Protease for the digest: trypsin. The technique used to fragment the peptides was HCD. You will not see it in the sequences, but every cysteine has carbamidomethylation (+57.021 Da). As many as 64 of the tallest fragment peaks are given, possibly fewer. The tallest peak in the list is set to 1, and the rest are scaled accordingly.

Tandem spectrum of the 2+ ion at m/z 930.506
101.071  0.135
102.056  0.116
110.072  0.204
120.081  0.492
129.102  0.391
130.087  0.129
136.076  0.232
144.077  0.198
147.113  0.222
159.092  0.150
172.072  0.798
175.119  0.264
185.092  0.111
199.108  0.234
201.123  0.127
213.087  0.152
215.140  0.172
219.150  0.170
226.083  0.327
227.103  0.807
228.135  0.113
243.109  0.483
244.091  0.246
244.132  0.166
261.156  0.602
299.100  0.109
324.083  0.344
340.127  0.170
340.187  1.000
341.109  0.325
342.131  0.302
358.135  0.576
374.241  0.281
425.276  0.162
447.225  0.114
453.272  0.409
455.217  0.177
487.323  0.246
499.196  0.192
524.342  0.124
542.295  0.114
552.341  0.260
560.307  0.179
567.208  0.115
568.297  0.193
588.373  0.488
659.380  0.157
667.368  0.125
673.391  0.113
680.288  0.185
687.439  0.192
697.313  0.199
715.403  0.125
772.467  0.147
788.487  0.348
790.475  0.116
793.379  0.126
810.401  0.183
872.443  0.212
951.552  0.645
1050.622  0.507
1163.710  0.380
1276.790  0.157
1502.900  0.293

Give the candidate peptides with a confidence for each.
#1 NGADPELLVYTVTLINK (0.99)

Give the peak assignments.
102.056 -> immonium E | 129.102 -> y1-18 | 130.087 -> y1-17 | 136.076 -> immonium Y | 144.077 -> a2 | 147.113 -> y1 | 172.072 -> b2 | 185.092 -> internal DP-28 | 199.108 -> internal PE-28 | 201.123 -> internal TV | 213.087 -> internal DP | 215.140 -> internal TL | 226.083 -> b3-17 | 227.103 -> internal PE | 228.135 -> internal IN | 243.109 -> b3 | 244.091 -> internal GAD | 244.132 -> y2-17 | 261.156 -> y2 | 340.127 -> b4-18 | 340.187 -> internal PEL | 341.109 -> b4-17 | 342.131 -> internal DPE | 358.135 -> b4 | 374.241 -> y3 | 453.272 -> internal PELL | 455.217 -> internal DPEL | 487.323 -> y4 | 552.341 -> internal PELLV | 567.208 -> b6-17 | 588.373 -> y5 | 680.288 -> b7-17 | 687.439 -> y6 | 697.313 -> b7 | 715.403 -> internal PELLVY | 788.487 -> y7 | 793.379 -> b8-17 | 810.401 -> b8 | 951.552 -> y8 | 1050.622 -> y9 | 1163.710 -> y10 | 1276.790 -> y11 | 1502.900 -> y13

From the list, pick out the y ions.
y1, y2, y3, y4, y5, y6, y7, y8, y9, y10, y11 and y13.